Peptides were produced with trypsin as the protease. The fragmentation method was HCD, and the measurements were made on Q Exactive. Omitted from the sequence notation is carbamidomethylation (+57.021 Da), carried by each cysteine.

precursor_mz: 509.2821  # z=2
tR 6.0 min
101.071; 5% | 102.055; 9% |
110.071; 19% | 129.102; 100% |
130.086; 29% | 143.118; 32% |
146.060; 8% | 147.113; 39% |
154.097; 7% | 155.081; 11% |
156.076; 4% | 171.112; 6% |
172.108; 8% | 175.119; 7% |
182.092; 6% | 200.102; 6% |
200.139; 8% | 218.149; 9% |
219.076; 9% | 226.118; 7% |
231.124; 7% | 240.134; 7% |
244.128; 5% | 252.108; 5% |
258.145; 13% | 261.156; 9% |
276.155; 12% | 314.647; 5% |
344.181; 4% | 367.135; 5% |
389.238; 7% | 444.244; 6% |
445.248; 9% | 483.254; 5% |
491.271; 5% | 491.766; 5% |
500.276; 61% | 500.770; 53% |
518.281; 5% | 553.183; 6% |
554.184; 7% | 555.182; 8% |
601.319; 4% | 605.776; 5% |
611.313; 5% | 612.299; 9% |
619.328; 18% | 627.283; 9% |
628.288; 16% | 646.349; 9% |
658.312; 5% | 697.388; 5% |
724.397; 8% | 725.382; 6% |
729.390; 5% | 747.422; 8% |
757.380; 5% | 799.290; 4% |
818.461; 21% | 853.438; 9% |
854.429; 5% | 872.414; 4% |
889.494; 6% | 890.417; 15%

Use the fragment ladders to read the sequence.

The uncharged mass of the precursor at m/z 509.2821 (2+) is 1016.550 Da.

From a start of water plus a proton (19.018), the y ions read from the C-terminal end:
y1 147.113: +128.095 = K
y2 276.155: +129.042 = E
y3 389.238: +113.083 = L/I
y4 518.281: +129.043 = E
y5 619.328: +101.047 = T
y6 747.422: +128.094 = K
y7 818.461: +71.039 = A
y8 889.494: +71.033 = A
Last y ion to whole peptide (MH+): 128.06 = Q

b ladder (N-terminus first), start = proton (1.007):
b2 200.102: +199.095 = a gap that could be A + Q
b? 500.276: +300.174 = a gap of unknown composition

Match: QAAKTEIEK, calculated mass 1016.550 Da. The mass differences alone cannot distinguish L from I.

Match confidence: firm
Marked peaks: 101.071 a(1), 102.055 imm E, 129.102 y(1)-H2O, 130.086 y(1)-NH3, 147.113 y(1), 172.108 a(2), 182.092 b(2)-H2O, 200.102 b(2), 200.139 int AK, 258.145 y(2)-H2O, 276.155 y(2), 344.181 int TEI, 389.238 y(3), 445.248 y(8)^2, 483.254 b(5)-NH3, 500.276 b(5), 500.770 precursor-NH3^2, 518.281 y(4), 601.319 y(5)-H2O, 611.313 b(6)-H2O, 612.299 b(6)-NH3, 619.328 y(5), 724.397 b(7)-H2O, 725.382 b(7)-NH3, 747.422 y(6), 818.461 y(7), 853.438 b(8)-H2O, 854.429 b(8)-NH3, 889.494 y(8)